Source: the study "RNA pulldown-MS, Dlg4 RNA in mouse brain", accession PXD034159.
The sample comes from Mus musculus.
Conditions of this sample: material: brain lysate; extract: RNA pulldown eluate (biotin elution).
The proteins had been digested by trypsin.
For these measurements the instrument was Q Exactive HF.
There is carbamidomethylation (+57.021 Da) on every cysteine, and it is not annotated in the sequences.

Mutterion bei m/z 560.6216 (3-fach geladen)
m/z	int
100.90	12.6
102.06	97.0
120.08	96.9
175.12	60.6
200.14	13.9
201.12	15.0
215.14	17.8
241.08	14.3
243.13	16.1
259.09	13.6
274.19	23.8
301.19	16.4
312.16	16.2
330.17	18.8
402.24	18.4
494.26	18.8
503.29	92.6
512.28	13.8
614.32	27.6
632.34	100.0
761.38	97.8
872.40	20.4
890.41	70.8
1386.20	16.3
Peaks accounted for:
175.12  y1
274.19  y2
402.24  y3
503.29  y4
632.34  y5
761.38  y6
890.41  y7
614.32  y5-H2O
872.40  y7-H2O
201.12  internal SI
215.14  internal IE-CO
241.08  internal EE-H2O
243.13  internal IE
259.09  internal EE
102.06  imm E
120.08  imm F
Call: FSIESLLEEETQVR
Probability: 99%
Elemental formula: C73H118N18O27
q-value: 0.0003